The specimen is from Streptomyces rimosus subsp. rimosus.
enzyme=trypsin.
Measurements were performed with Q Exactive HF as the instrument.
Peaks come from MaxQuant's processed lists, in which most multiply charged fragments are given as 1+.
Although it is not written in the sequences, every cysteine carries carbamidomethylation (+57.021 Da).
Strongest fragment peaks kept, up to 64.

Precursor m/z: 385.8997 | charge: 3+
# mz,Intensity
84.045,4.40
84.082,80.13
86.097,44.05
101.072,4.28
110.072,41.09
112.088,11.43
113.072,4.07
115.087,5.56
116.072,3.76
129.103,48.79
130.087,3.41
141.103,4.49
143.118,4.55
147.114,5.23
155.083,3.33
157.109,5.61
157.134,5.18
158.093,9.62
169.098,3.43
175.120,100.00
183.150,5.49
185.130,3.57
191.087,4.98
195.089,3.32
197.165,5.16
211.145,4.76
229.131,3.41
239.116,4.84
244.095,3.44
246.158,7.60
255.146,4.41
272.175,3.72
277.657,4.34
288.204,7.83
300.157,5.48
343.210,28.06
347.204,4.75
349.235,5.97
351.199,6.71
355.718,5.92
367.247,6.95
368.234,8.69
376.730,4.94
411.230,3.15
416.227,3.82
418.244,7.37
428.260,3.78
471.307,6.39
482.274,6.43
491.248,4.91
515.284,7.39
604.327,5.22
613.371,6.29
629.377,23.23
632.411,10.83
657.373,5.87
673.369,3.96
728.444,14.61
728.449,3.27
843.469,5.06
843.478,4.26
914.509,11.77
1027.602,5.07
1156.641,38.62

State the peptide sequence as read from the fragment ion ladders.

The precursor ion (m/z 385.8997, charge 3+) has a neutral mass of 1154.677 Da.

y-ion ladder, read starting at the C-terminus, from H2O plus a proton (19.018):
y1 175.120: +156.102 = R
y2 246.158: +71.038 = A
y3 343.210: +97.052 = P
y4 471.307: +128.097 = K
y6 629.377: +158.070 = maybe A + S, or G + T; order not shown
y7 728.444: +99.067 = V
y8 843.469: +115.025 = D
y9 914.509: +71.040 = A
y10 1027.602: +113.093 = L/I
Subtracting the last y ion from MH+: 128.08 = K

Putting the steps together: KLADV{158.070}KPAR. This is not a full sequence. L stands for leucine or isoleucine, which have the same mass.

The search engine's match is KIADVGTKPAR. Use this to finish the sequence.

- GT: calculated 158.069, observed 158.070
Total: 1154.677 Da calculated, 1154.677 Da from the precursor.

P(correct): 99%
What each peak is:
84.082 imm K-NH3
86.097 imm L/I
112.088 imm R-NH3
157.109 y1-H2O
158.093 y1-NH3
175.120 y1
229.131 y2-NH3
246.158 y2
300.157 internal IAD
343.210 y3
355.718 y7-H2O++
411.230 b4-NH3
471.307 y4
629.377 y6
728.444 y7
843.469 y8
914.509 y9
1027.602 y10